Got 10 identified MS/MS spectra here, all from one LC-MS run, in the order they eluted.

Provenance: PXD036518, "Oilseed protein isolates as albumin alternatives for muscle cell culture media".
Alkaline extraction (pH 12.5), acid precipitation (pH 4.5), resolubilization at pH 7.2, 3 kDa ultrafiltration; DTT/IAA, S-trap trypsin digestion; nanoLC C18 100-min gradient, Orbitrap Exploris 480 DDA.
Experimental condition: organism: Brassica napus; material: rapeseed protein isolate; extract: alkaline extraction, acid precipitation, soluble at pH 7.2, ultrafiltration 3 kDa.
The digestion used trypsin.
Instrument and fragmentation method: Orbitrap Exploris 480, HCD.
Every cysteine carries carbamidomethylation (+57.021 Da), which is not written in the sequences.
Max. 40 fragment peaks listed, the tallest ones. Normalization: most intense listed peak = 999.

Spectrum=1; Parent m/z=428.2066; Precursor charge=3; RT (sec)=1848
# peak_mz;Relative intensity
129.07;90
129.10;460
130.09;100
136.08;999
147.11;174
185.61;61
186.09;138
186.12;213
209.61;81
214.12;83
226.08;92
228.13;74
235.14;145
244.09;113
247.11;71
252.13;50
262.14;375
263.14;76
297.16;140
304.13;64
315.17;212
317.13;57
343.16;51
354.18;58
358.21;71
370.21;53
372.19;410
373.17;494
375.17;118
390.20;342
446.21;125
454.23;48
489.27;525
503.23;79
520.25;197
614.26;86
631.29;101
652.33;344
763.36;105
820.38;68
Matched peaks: 147.11 [y(1) +K]; 262.14 [y(2) +D]; 390.20 [y(3) +Q]; 489.27 [y(4) +V]; 652.33 [y(5) +Y]; 186.12 [b(2) +GK]; 315.17 [b(3) +E]; 446.21 [b(4) +M]; 503.23 [b(5) +G]; 631.29 [b(6) +Q]; 129.10 [y(1)-H2O]; 130.09 [y(1)-NH3]; 372.19 [y(3)-H2O]; 373.17 [y(3)-NH3]; 763.36 [y(6)-NH3]; 820.38 [y(7)-NH3]; 297.16 [b(3)-H2O]; 614.26 [b(6)-NH3]; 186.09 [internal GQ]; 228.13 [internal VQ]; 235.14 [internal YV-CO]; 244.09 [internal QD]; 263.14 [internal YV]; 317.13 [internal MGQ]; 343.16 [internal VQD]; 136.08 [imm(Y)]
Call: GKEMGQYVQDK (99%)
Precursor error: -3.4 ppm | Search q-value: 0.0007

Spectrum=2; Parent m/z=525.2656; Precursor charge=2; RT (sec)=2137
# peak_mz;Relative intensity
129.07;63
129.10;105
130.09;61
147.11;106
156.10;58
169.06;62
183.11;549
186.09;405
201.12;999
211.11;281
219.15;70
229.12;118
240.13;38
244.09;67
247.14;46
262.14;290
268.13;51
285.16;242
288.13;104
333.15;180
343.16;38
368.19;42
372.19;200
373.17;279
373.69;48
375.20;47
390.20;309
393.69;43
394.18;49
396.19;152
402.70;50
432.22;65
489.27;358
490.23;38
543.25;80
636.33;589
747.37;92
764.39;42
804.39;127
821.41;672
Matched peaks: 147.11 [y(1) +K]; 262.14 [y(2) +D]; 390.20 [y(3) +Q]; 489.27 [y(4) +V]; 636.33 [y(5) +F]; 764.39 [y(6) +Q]; 821.41 [y(7) +G]; 229.12 [b(2) +EV]; 129.10 [y(1)-H2O]; 130.09 [y(1)-NH3]; 372.19 [y(3)-H2O]; 373.17 [y(3)-NH3]; 747.37 [y(6)-NH3]; 373.69 [y(6)-H2O++]; 804.39 [y(7)-NH3]; 402.70 [y(7)-NH3++]; 211.11 [b(2)-H2O]; 268.13 [b(3)-H2O]; 396.19 [b(4)-H2O]; 543.25 [b(5)-H2O]; 201.12 [a(2)]; 186.09 [internal GQ]; 219.15 [internal FV-CO]; 244.09 [internal QD]; 247.14 [internal FV]; 285.16 [internal VGQ]; 333.15 [internal GQF]; 343.16 [internal VQD]; 375.20 [internal QFV]; 432.22 [internal VGQF]; 490.23 [internal FVQD]
Call: EVGQFVQDK (99%)
Precursor error: -2.2 ppm | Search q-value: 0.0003

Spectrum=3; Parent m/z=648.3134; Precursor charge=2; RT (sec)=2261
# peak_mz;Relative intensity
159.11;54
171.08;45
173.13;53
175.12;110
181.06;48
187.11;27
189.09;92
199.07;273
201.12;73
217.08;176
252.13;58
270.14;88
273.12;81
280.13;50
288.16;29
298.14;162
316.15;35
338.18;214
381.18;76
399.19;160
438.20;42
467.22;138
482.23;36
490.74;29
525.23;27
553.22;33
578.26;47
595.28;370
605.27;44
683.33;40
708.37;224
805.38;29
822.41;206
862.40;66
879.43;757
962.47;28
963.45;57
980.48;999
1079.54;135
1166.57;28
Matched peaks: 175.12 [y(1) +R]; 338.18 [y(2) +Y]; 467.22 [y(3) +E]; 595.28 [y(4) +Q]; 708.37 [y(5) +I]; 822.41 [y(6) +N]; 879.43 [y(7) +G]; 980.48 [y(8) +T]; 490.74 [y(8)++]; 1079.54 [y(9) +V]; 1166.57 [y(10) +S]; 217.08 [b(2) +ES]; 316.15 [b(3) +V]; 578.26 [y(4)-NH3]; 805.38 [y(6)-NH3]; 862.40 [y(7)-NH3]; 962.47 [y(8)-H2O]; 963.45 [y(8)-NH3]; 482.23 [y(8)-NH3++]; 199.07 [b(2)-H2O]; 298.14 [b(3)-H2O]; 399.19 [b(4)-H2O]; 683.33 [b(7)-H2O]; 189.09 [a(2)]; 288.16 [a(3)]; 159.11 [internal SV-CO]; 173.13 [internal VT-CO]; 187.11 [internal SV]; 201.12 [internal VT]; 273.12 [internal TGN]
Call: ESVTGNIQEYR (99%)
Precursor error: -2.4 ppm | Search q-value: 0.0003

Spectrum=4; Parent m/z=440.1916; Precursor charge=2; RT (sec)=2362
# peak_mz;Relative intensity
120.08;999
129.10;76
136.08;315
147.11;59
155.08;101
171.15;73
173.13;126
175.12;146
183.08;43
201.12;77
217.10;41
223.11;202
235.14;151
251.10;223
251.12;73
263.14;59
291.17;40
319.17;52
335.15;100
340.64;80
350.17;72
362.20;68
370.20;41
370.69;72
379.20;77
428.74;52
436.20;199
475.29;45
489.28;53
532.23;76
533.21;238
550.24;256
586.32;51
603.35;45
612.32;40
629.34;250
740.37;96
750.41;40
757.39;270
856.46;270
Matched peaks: 175.12 [y(1) +R]; 335.15 [y(2) +C]; 436.20 [y(3) +T]; 550.24 [y(4) +N]; 183.08 [b(2) +(-17.03)-QA]; 532.23 [y(4)-H2O]; 533.21 [y(4)-NH3]; 340.64 [y(5)-NH3++]; 155.08 [a(2)]; 120.08 [imm(F)]
Call: (-17.03)-QAFNTCR (98%)
Precursor error: -2.1 ppm | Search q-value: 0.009

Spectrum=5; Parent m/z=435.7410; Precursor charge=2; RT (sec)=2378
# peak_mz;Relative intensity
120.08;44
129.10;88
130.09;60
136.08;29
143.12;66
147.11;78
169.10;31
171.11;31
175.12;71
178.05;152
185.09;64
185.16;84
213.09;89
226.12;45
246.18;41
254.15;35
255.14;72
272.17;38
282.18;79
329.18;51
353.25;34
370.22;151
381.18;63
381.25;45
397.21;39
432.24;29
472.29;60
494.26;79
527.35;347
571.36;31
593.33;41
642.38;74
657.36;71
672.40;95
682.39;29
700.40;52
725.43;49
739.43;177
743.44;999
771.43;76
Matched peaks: 147.11 [y(1) +K]; 246.18 [y(2) +V]; 527.35 [y(5) +PAL]; 642.38 [y(6) +D]; 739.43 [y(7) +P]; 370.22 [y(7)++]; 129.10 [y(1)-H2O]; 130.09 [y(1)-NH3]; 282.18 [internal PAL]; 381.18 [internal PDPA]; 381.25 [internal PALV]; 397.21 [internal DPAL]; 494.26 [internal PDPAL]; 593.33 [internal PDPALV]
Call: MPDPALVK (99%)
Precursor error: -0.7 ppm | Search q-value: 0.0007

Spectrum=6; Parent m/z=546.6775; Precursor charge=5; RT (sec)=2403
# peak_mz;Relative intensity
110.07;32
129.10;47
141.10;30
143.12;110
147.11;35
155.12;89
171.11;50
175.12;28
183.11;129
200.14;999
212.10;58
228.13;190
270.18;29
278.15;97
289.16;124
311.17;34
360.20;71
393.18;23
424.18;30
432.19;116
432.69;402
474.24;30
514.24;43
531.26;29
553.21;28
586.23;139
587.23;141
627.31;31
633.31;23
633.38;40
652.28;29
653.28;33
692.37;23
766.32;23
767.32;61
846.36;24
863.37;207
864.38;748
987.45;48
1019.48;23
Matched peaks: 175.12 [y(1) +R]; 289.16 [y(3) +GG]; 360.20 [y(4) +A]; 474.24 [y(5) +N]; 531.26 [y(6) +G]; 171.11 [b(2) +AV]; 270.18 [b(3) +V]; 692.37 [b(7)]; 1019.48 [b(10) +PDD]; 633.31 [b(19)+++]; 514.24 [y(6)-NH3]; 143.12 [a(2)]; 110.07 [imm(H)]
Call: AVVVHADPDDLGKGGHELSLSTGNAGGR (90%)
Precursor error: -0.6 ppm | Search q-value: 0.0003

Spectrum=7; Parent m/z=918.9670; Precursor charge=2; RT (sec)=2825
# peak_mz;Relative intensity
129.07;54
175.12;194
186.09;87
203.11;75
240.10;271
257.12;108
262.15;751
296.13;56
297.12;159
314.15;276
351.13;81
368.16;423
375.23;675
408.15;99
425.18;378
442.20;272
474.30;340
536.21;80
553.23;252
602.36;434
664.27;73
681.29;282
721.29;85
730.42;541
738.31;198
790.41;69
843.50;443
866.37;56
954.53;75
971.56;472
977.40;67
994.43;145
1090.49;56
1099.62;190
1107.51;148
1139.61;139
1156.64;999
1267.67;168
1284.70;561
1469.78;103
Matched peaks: 175.12 [y(1) +R]; 262.15 [y(2) +S]; 375.23 [y(3) +I]; 474.30 [y(4) +V]; 602.36 [y(5) +Q]; 730.42 [y(6) +Q]; 843.50 [y(7) +L]; 971.56 [y(8) +Q]; 1099.62 [y(9) +Q]; 1156.64 [y(10) +G]; 1284.70 [y(11) +Q]; 1469.78 [y(13) +GQ]; 240.10 [b(2) +(-17.03)-QQ]; 368.16 [b(3) +Q]; 425.18 [b(4) +G]; 553.23 [b(5) +Q]; 681.29 [b(6) +Q]; 738.31 [b(7) +G]; 866.37 [b(8) +Q]; 994.43 [b(9) +Q]; 1107.51 [b(10) +L]; 954.53 [y(8)-NH3]; 1139.61 [y(10)-NH3]; 1267.67 [y(11)-NH3]; 790.41 [y(14)-H2O++]; 351.13 [b(3)-NH3]; 408.15 [b(4)-NH3]; 536.21 [b(5)-NH3]; 664.27 [b(6)-NH3]; 721.29 [b(7)-NH3]; 977.40 [b(9)-NH3]; 1090.49 [b(10)-NH3]; 186.09 [internal QG]; 257.12 [internal QQ]; 314.15 [internal QQG]; 442.20 [internal QQGQ]
Call: (-17.03)-QQQGQQGQQLQQVISR (99%)
Precursor error: -2.4 ppm | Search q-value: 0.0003

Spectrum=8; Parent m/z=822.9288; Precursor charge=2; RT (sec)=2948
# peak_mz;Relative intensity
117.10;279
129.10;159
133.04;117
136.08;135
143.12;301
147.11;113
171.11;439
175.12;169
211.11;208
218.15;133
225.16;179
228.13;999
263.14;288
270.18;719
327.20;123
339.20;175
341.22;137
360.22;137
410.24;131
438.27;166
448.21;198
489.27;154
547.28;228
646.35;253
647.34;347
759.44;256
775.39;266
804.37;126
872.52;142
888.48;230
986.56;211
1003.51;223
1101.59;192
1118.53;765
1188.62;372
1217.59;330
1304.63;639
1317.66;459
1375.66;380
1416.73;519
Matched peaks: 147.11 [y(1) +K]; 218.15 [y(2) +A]; 360.22 [y(4) +AA]; 489.27 [y(5) +E]; 647.34 [y(7) +SA]; 775.39 [y(8) +Q]; 888.48 [y(9) +L]; 1003.51 [y(10) +D]; 1118.53 [y(11) +D]; 1217.59 [y(12) +V]; 1304.63 [y(13) +S]; 1375.66 [y(14) +A]; 171.11 [b(2) +GL]; 270.18 [b(3) +V]; 341.22 [b(4) +A]; 129.10 [y(1)-H2O]; 410.24 [b(5)-H2O]; 143.12 [a(2)]
Call: GLVASVDDLQSAEAAAK (99%)
Precursor error: +3.9 ppm | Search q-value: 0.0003
Further peaks fit a co-eluting peptide: VQVESDNLLVVSGER/2 at m/z 822.43, with 175.12 [y(1)]; 228.13 [b(2)]; 327.20 [b(3)]; 448.21 [y(4)]; 547.28 [y(5)]; 646.35 [y(6)]; 759.44 [y(7)]; 872.52 [y(8)]; 986.56 [y(9)]; 1101.59 [y(10)]; 1188.62 [y(11)]; 1317.66 [y(12)]; 1416.73 [y(13)]

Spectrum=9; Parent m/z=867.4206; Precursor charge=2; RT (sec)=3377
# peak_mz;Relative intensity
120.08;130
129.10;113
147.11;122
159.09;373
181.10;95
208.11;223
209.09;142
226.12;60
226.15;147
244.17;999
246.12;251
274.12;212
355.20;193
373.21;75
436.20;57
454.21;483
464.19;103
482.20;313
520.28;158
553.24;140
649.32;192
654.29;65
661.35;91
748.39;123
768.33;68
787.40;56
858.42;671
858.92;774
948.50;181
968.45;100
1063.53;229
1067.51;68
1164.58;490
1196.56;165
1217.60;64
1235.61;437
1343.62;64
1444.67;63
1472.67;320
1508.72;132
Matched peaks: 147.11 [y(1) +K]; 244.17 [y(2) +P]; 373.21 [y(3) +E]; 520.28 [y(4) +F]; 649.32 [y(5) +E]; 748.39 [y(6) +V]; 948.50 [y(8) +SL]; 1063.53 [y(9) +D]; 1164.58 [y(10) +T]; 1235.61 [y(11) +A]; 1508.72 [y(13) +SW]; 226.12 [b(2) +QP]; 129.10 [y(1)-H2O]; 226.15 [y(2)-H2O]; 355.20 [y(3)-H2O]; 1217.60 [y(11)-H2O]; 208.11 [b(2)-H2O]; 209.09 [b(2)-NH3]; 482.20 [b(4)-NH3]; 553.24 [b(5)-NH3]; 654.29 [b(6)-NH3]; 768.33 [b(7)-H2O]; 968.45 [b(9)-H2O]; 1067.51 [b(10)-H2O]; 1196.56 [b(11)-H2O]; 1343.62 [b(12)-H2O]; 1472.67 [b(13)-H2O]; 858.42 [precursor-H2O++]; 246.12 [internal SW-CO]; 274.12 [internal SW]; 120.08 [imm(F)]; 159.09 [imm(W)]; 858.92 [precursor-H2O++ M+1]
Call: QPSWATDSLVEFEPK (99%)
Precursor error: -2.4 ppm | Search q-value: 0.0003

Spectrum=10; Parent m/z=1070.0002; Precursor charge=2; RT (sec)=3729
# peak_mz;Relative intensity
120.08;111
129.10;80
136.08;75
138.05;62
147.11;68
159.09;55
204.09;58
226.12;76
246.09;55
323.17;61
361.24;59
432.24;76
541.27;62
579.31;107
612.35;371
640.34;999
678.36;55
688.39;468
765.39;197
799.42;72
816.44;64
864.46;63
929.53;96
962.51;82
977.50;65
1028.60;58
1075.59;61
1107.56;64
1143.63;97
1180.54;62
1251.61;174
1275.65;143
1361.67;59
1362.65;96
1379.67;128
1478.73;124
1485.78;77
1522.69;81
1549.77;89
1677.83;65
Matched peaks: 147.11 [y(1) +K]; 432.24 [y(4) +GLD]; 579.31 [y(5) +F]; 765.39 [y(6) +W]; 864.46 [y(7) +V]; 1107.56 [y(9) +GW]; 1251.61 [y(11) +GS]; 1379.67 [y(12) +Q]; 1478.73 [y(13) +V]; 1549.77 [y(14) +A]; 1677.83 [y(16) +GA]; 246.09 [b(2) +MN]; 129.10 [y(1)-H2O]; 1361.67 [y(12)-H2O]; 1362.65 [y(12)-NH3]; 120.08 [imm(F)]; 159.09 [imm(W)]
Call: MNSEGAAVQGSGWVWFGLDK (99%)
Precursor error: -1.5 ppm | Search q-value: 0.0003